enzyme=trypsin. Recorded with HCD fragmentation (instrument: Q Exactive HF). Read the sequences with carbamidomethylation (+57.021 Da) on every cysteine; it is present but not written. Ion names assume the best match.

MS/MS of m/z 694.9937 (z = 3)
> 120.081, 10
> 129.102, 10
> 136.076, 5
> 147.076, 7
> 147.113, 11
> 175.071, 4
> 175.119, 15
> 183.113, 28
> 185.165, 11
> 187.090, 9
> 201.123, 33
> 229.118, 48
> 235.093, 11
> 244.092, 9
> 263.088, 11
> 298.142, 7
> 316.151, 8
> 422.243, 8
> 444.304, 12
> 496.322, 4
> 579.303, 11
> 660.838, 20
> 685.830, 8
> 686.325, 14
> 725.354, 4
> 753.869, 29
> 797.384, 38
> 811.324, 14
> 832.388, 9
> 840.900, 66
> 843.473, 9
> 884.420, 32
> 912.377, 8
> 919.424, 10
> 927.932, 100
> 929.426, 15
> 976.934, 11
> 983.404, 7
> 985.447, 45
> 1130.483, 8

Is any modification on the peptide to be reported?
Modifications to report: none.

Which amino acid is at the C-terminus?
The residue is arginine (R).

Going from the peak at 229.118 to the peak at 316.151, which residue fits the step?
Gap 87.033: serine (S), residue mass 87.032.

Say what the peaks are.
175.119 is y1+ +R, 444.304 is y3+ +IR, 843.473 is y7+, 422.243 is y7++, 579.303 is y10++ +AQD, 660.838 is y11++ +Y, 725.354 is y12++ +E, 753.869 is y13++ +G, 797.384 is y14++ +S, 840.900 is y15++ +S, 884.420 is y16++ +S, 927.932 is y17++ +S, 985.447 is y18++ +D, 229.118 is b2+ +LD, 316.151 is b3+ +S, 832.388 is y15-NH3++, 919.424 is y17-NH3++, 976.934 is y18-NH3++, 298.142 is b3-H2O+, 201.123 is a2+, 147.076 is int(SS-CO), 175.071 is int(SS), 244.092 is int(QD), 136.076 is imm(Y)

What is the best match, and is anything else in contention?
LDSSSSGEYAQDVANDIRR
Reliability: secure
Other candidates: none